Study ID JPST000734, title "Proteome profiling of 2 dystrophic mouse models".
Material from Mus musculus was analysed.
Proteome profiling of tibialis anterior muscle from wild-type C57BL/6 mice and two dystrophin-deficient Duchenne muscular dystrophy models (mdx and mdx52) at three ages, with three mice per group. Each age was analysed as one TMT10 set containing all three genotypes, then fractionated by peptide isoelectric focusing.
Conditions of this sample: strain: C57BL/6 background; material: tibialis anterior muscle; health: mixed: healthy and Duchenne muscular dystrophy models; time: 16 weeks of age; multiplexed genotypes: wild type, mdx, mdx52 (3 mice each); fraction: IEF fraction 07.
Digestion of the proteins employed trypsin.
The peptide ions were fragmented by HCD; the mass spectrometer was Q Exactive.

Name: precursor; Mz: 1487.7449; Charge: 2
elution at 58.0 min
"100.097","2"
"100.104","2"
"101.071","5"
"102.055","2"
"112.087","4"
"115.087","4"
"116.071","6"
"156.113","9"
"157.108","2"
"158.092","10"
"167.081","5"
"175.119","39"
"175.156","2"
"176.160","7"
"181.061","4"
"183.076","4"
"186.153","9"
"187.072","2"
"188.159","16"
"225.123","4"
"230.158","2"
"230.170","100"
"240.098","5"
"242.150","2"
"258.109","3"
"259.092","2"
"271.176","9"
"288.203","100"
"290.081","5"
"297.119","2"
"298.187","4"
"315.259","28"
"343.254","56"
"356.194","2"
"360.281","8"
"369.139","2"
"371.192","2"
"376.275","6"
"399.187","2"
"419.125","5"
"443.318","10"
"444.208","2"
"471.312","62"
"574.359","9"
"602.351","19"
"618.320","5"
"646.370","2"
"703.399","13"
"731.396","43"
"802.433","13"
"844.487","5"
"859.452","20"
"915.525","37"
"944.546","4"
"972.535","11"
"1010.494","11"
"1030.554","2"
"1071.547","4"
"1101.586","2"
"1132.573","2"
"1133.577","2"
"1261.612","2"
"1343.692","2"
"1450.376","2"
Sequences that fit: {"(+229.16)-LQMEAGLC(+57.02)EEQLNQADALLQSDIR": "99%"}
Mods: a TMT 6/10/11-plex tag on the N-terminus and carbamidomethylation on C8
Calculated monoisotopic mass: 2973.4739 Da
Cleavages seen: 17 of 23
Protein's organism: Mus musculus
Precursor neutral mass: 2973.475 Da
Fragment assignments: 175.119 y1 +R; 288.203 y2 +I; 618.320 y5 +QSD; 844.487 y7 +LL; 915.525 y8 +A; 1030.554 y9 +D; 1101.586 y10 +A; 1343.692 y12 +NQ; 343.254 b1 +(+229.16)-L; 471.312 b2 +Q; 602.351 b3 +M; 731.396 b4 +E; 802.433 b5 +A; 859.452 b6 +G; 972.535 b7 +L; 1132.573 b8 +C(+57.02); 1261.612 b9 +E; 157.108 y1-H2O; 158.092 y1-NH3; 271.176 y2-NH3; 315.259 a1; 443.318 a2; 574.359 a3; 703.399 a4; 944.546 a7; 187.072 internal AD; 240.098 internal EQ-H2O; 242.150 internal QL; 258.109 internal EQ; 259.092 internal EE; 290.081 internal C(+57.02)E; 356.194 internal QLN; 371.192 internal EQL; 419.125 internal C(+57.02)EE; 444.208 internal LQSD; 101.071 imm. Q; 102.055 imm. E; 112.087 imm. R-NH3; 230.170 intact tag; 1133.577 b8 isotope